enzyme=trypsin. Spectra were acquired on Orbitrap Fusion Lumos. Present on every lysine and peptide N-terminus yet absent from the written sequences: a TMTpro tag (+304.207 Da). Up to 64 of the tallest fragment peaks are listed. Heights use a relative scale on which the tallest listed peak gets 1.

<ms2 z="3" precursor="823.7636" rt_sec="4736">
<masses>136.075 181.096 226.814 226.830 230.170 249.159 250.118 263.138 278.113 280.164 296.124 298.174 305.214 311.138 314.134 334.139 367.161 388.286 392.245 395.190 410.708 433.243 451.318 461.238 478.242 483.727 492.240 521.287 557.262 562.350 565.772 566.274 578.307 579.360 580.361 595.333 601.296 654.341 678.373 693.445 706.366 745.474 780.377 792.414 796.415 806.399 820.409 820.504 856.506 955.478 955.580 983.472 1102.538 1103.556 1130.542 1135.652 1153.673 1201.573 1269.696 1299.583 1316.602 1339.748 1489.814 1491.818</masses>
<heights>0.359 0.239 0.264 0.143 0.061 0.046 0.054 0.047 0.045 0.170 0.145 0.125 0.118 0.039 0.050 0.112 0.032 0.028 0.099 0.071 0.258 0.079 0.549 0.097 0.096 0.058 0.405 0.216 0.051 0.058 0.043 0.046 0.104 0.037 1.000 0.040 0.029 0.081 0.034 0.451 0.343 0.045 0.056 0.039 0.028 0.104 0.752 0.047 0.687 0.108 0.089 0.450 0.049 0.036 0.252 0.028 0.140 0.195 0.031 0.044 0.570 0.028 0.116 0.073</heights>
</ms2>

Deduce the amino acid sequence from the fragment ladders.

The precursor at m/z 823.7636, charge 3+, has a neutral mass of 2468.269 Da.

y series, C-terminal residue first, counted from water plus a proton (19.018):
y1 451.318: +432.300 = K(+304.21)
y2 580.361: +129.043 = E
y3 693.445: +113.084 = L/I
y4 856.506: +163.061 = Y
y5 955.580: +99.074 = V
y7 1153.673: +198.093 = a gap that fits P + T (order open)
y? 1339.748: +186.075 = a gap that fits W, or A + D, or E + G (order open)
Subtracting the last y ion from MH+: 1129.53 = a gap, not read here

Reading the b ions from the N-terminus, with a proton (1.007) as the start:
b1 392.245: +391.238 = S with the terminal +304.21
b2 521.287: +129.042 = E
b3 578.307: +57.020 = G
b4 706.366: +128.059 = Q
b5 820.409: +114.043 = N
b6 983.472: +163.063 = Y
b7 1130.542: +147.070 = F
b8 1201.573: +71.031 = A
b9 1316.602: +115.029 = D

Putting the steps together: SEGQNYFAD[198.093]VYLEK. This is not a full sequence. Mass does not tell L from I, so L stands for either.

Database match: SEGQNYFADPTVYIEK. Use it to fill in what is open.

PT weighs 198.100, for the gap of 198.093.
The peptide's calculated mass is 2468.272 Da.

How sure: 99%
Ions assigned:
m/z 580.361: y_2
m/z 820.409: b_5
m/z 856.506: y_4
m/z 1316.602: b_9
m/z 451.318: y_1
m/z 693.445: y_3
m/z 983.472: b_6
m/z 136.075: Y immonium
m/z 706.366: b_4
m/z 1130.542: b_7
m/z 521.287: b_2
m/z 1201.573: b_8
m/z 280.164: int. PTV-H2O
m/z 296.124: int. DPT-H2O
m/z 1153.673: y_7
m/z 298.174: int. PTV
m/z 305.214: intact tag
m/z 334.139: int. FAD
m/z 955.478: a_6
m/z 578.307: b_3
m/z 392.245: b_1
m/z 461.238: int. PTVY
m/z 955.580: y_5
m/z 562.350: y_2-H2O
m/z 250.118: int. NY-CO
m/z 314.134: int. DPT
m/z 1102.538: a_7
m/z 263.138: int. VY
m/z 278.113: int. NY
m/z 1299.583: b_9-NH3
m/z 311.138: int. YF
m/z 792.414: a_5
m/z 678.373: a_4
m/z 1339.748: y_9